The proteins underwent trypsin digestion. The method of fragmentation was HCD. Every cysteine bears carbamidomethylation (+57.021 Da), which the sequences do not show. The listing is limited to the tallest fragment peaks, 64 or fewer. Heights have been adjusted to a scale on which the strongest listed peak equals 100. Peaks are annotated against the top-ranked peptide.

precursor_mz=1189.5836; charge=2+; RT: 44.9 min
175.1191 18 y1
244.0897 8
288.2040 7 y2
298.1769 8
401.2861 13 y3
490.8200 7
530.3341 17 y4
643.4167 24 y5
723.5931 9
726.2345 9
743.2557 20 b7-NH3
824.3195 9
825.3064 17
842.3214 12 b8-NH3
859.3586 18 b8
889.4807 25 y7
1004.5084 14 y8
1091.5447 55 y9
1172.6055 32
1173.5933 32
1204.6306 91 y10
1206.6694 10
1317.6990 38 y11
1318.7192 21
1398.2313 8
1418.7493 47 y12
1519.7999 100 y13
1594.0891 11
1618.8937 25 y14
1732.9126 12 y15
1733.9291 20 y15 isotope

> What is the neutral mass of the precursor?
2377.153 Da, found by subtracting 1.00728 from the m/z and multiplying the difference by 2.

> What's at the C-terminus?
Arginine (R)

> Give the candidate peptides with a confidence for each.
SSNENNNVTTILSDMDIEILR [almost certain]

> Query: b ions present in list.
b8.

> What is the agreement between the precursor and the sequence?
With a calculated m/z of 1189.5788, the error comes to +4.0 ppm.